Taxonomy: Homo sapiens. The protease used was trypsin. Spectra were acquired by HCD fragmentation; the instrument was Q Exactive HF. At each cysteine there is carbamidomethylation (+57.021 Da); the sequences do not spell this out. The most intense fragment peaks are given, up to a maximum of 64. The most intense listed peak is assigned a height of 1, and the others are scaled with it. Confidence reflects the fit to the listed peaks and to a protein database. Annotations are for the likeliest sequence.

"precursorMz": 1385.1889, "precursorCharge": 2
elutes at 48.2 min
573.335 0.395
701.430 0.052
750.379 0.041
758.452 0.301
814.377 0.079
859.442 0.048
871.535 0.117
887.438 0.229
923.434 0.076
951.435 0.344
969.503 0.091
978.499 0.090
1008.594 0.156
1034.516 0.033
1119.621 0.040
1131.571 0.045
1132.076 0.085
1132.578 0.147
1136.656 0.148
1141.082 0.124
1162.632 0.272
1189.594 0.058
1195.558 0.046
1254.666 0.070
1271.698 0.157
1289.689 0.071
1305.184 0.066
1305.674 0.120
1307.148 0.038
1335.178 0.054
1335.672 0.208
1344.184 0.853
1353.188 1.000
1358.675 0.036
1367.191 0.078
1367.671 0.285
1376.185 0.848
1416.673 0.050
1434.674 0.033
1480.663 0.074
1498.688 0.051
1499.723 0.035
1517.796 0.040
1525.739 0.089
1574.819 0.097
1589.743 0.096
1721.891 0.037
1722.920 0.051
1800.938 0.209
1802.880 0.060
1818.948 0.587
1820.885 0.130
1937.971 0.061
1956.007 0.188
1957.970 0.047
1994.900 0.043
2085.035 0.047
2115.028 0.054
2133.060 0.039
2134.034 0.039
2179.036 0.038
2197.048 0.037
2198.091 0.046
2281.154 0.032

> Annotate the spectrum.
573.335 [y5], 701.430 [y6 +K], 758.452 [y7 +G], 871.535 [y8 +I], 1008.594 [y9 +H], 1136.656 [y10 +Q], 1517.796 [y14], 1574.819 [y15 +G], 1721.891 [y16 +F], 1818.948 [y17 +P], 1956.007 [y18 +H], 978.499 [y18^2], 2085.035 [y19 +E], 2281.154 [y21 +PV], 1141.082 [y21^2], 1307.148 [y24^2 +AM(+15.99)N], 814.377 [b8], 951.435 [b9 +H], 1195.558 [b11 +PF], 1480.663 [b15], 2197.048 [b21], 1119.621 [y10-NH3], 1271.698 [y11-H2O], 1800.938 [y17-H2O], 1937.971 [y18-H2O], 969.503 [y18-H2O^2], 1034.516 [y19-NH3^2], 1132.076 [y21-H2O^2], 1132.578 [y21-NH3^2], 1189.594 [y22-NH3^2], 750.379 [b8-CH4SO], 887.438 [b9-CH4SO], 1416.673 [b15-CH4SO], 1994.900 [b19-NH3], 2179.036 [b21-H2O], 923.434 [a9], 1353.188 [prec-CH4SO^2], 1376.185 [prec-H2O^2]

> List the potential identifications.
GVAM(+15.99)NPVEHPFGGGNH(+15.99)QHIGKPSTIR
Conf.: 0.90

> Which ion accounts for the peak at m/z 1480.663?
You are looking at b15 at m/z 1480.663, which corresponds to the first 15 residues (GVAMNPVEHPFGGGN), charge 1+.